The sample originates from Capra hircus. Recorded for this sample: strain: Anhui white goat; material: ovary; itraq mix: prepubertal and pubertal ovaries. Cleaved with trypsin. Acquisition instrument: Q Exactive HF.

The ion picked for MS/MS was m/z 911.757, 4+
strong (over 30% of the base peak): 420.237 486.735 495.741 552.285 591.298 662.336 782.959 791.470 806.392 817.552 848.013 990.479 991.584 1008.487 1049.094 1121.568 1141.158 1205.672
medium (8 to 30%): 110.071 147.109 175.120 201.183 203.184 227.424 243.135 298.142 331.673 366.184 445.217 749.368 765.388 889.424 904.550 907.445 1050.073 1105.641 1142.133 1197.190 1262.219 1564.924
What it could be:
1) [iTRAQ8plex]-DGNASGTTLLEALDC[Propionamide]ILPPTRPTDK[iTRAQ8plex]PLR, probability 0.90
Chemical formula: C144[13C]14H267N43[15N]2O50S | Calculated monoisotopic mass: 3642.9865 Da | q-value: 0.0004 | Observed mass: 3642.999 Da | Order taken from the database: G2-N3, P18-D24, K25-L27
Marked peaks: 175.12 y1; 243.14 internal LE; 420.24 b1; 591.30 b3; 662.34 b4; 749.37 b5; 782.96 y11-NH3^2+; 791.47 y11^2+; 806.39 b6; 817.55 y4; 848.01 y12^2+; 889.42 b7-H2O; 904.55 y13^2+; 907.45 b7; 990.48 b8-H2O; 991.58 y14^2+; 1008.49 b8; 1049.09 y15^2+; 1105.64 y16^2+; 1121.57 b9; 1141.16 y17^2+; 1205.67 y18^2+; 1262.22 y19^2+; 1564.92 y11-NH3